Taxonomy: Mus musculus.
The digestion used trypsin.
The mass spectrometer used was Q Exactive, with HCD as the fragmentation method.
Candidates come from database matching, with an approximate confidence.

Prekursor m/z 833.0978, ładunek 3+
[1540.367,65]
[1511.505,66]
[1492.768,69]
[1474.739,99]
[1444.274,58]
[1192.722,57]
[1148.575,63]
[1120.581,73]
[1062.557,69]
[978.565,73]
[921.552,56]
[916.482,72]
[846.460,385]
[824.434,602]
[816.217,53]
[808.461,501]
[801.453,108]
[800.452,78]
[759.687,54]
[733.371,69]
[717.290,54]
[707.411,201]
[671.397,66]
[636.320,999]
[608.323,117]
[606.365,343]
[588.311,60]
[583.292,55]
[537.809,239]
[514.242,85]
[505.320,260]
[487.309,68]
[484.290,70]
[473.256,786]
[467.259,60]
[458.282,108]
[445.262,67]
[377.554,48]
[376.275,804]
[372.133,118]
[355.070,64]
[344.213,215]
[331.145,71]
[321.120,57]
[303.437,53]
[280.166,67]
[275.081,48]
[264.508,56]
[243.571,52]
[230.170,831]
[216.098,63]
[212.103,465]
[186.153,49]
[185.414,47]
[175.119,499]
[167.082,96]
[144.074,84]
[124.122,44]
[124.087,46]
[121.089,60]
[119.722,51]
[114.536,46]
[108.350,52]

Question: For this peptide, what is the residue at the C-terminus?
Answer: Lysine, symbol K.

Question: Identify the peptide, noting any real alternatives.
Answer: (+229.16)-NEYPLSQSPNC(+57.02)GITTTEK(+229.16)
Probability: 99%
Other candidates: none in contention

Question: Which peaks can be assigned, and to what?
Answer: {"212.10": "int. PN", "216.10": "int. SQ", "230.17": "intact tag", "275.08": "int. NC(+57.02)", "331.15": "int. C(+57.02)GI", "344.21": "b(1)", "372.13": "int. PNC(+57.02)", "376.28": "y(1)", "445.26": "a(2)", "473.26": "b(2)", "487.31": "y(2)-H2O", "505.32": "y(2)", "606.37": "y(3)", "608.32": "a(3)", "636.32": "b(3)", "707.41": "y(4)", "733.37": "b(4)", "808.46": "y(5)", "846.46": "b(5)", "921.55": "y(6)", "978.57": "y(7)", "1120.58": "y(8)-H2O", "1148.58": "b(8)"}

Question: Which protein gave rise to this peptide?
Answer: Titin (Ttn, A2ASS6), residues 7851 to 7868.

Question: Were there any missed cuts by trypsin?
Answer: No missed sites.

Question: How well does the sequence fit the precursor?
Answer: Calculated m/z: 833.0930; error: +5.8 ppm.